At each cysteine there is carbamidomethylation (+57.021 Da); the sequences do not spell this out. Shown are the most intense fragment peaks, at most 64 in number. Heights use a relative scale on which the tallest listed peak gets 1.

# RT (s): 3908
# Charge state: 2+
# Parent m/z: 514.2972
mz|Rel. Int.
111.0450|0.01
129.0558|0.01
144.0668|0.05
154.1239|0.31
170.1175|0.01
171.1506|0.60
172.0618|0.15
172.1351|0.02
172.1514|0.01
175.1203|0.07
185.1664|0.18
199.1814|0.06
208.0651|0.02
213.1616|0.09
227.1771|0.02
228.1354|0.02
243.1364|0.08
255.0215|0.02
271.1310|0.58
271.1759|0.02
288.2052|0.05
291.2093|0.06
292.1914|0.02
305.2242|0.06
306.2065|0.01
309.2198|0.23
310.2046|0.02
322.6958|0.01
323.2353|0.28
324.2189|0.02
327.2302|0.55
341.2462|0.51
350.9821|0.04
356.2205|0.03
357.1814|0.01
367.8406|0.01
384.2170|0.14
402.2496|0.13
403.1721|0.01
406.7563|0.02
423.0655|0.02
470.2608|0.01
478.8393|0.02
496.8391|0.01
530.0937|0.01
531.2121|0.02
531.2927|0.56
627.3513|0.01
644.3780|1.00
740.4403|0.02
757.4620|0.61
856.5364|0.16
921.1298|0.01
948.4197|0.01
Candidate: [+42.0106]-EVLLENLR
Estimated confidence: 70%
Not ruled out: [+42.0106]-EVILENIR (confidence 30%)
Measured neutral mass: 1026.580 Da
Fragment annotation under the best match:
a_1: 144.0668
b_1: 172.0618
y_1: 175.1203
internal VL-CO: 185.1664
internal LL-CO: 199.1814
internal VL: 213.1616
internal LL: 227.1771
internal NL: 228.1354
a_2: 243.1364
b_2: 271.1310
y_2-NH3: 271.1759
y_2: 288.2052
y_5++: 322.6958
a_3: 356.2205
internal LEN: 357.1814
b_3: 384.2170
y_3: 402.2496
y_4: 531.2927
y_5-NH3: 627.3513
y_5: 644.3780
y_6-NH3: 740.4403
y_6: 757.4620
y_7: 856.5364

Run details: This sample is of Homo sapiens origin. Protease for the digest: trypsin. Dissociation method: HCD.